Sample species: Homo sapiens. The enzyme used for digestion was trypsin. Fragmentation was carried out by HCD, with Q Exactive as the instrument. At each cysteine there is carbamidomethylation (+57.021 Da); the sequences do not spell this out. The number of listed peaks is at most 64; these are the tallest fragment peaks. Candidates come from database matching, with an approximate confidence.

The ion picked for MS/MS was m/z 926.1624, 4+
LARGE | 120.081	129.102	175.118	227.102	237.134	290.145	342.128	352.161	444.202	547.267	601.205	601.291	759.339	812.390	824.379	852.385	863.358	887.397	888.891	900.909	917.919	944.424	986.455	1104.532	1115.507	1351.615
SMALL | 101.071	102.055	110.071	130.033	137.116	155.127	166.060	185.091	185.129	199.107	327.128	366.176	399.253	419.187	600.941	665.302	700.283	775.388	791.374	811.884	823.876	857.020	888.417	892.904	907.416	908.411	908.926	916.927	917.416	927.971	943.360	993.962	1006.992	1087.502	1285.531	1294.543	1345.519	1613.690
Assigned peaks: 175.118 -> y1, 290.145 -> y2, 419.187 -> y3, 775.388 -> y6, 823.876 -> y14^2, 852.385 -> y15^2, 900.909 -> y16^2, 600.941 -> y16^3, 944.424 -> y17^2, 993.962 -> y18^2, 759.339 -> b6, 887.397 -> b7, 444.202 -> b7^2, 1115.507 -> b9, 601.291 -> y10-18^2, 185.091 -> internal SP, 199.107 -> internal EP-28, 227.102 -> internal EP, 327.128 -> internal NPD, 342.128 -> internal PED, 366.176 -> internal PGPN, 601.205 -> internal PEDGSD, 101.071 -> immonium Q, 102.055 -> immonium E, 120.081 -> immonium F, 824.379 -> y14^2 13C
Top candidate: FRENPDQVEPEDGSDVSPGPNSEDSIEEVKEDR (strong, 90%)
Modifications: none | Chemical formula: C152H233N43O65 | Calculated monoisotopic mass: 3700.6249 Da | Precursor error: -1.2 ppm | Cleavages seen: 12 of 32 | From protein: Isoform 3 of Ligand-dependent corepressor (LCOR, Q96JN0-3) | Order taken from the database: F1-D6, V8-E9, P10-D15, P20-E27, E28-K30